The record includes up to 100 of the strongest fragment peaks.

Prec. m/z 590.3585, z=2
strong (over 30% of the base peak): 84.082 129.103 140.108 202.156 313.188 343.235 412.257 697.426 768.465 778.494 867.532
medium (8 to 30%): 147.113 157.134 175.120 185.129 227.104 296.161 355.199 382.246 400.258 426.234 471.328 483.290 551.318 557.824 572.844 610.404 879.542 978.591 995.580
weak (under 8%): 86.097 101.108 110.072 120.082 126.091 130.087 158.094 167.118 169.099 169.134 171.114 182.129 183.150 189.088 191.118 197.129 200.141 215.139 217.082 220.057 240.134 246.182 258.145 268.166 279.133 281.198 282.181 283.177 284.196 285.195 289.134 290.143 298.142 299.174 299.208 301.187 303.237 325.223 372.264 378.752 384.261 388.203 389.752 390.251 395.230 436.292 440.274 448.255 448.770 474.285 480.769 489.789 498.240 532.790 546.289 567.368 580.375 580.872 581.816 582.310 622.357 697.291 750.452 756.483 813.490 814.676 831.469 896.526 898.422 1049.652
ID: K(prop)QVAPEKPVK - 90%
Modifications: propionylation on K1
Formula: C54H94N14O15
Mass error: +0.1 ppm
Explained intensity: 51%
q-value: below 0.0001
Source protein: Activated RNA polymerase II transcriptional coactivator p15 (SUB1, P53999)
Location: 29-38
Species: Homo sapiens
Fragment matches:
b2 313.188
imm. K-NH3 84.082
y8 867.532
y6 697.426
y7 768.465
y1-H2O 129.103
y3 343.235
b3 412.257
a1 157.134
b6(2+) 355.199
y1 147.113
y4 471.328
b4 483.290
b2-NH3 296.161
internal PEKPV 551.318
internal APEK 426.234
y1-NH3 130.087
a3 384.261
imm. K 101.108
y9-NH3(2+) 489.789
y3-H2O 325.223
internal APE 298.142
y7-H2O 750.452
y2 246.182
b3-NH3 395.230
internal QVA 299.174
internal VAP 268.166
a2 285.195

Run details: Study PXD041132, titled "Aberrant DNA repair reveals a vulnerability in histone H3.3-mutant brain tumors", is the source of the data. The sample was obtained from Homo sapiens. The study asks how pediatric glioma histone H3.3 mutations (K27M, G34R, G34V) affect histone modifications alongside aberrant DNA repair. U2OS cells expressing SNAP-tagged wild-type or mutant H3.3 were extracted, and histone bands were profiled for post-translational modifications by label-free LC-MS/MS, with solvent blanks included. Experimental condition: strain: U2OS; material: cells (histone gel bands from total extract). Digestion enzyme: trypsin. The measurements used Q Exactive HF as the mass spectrometer and HCD for fragmentation.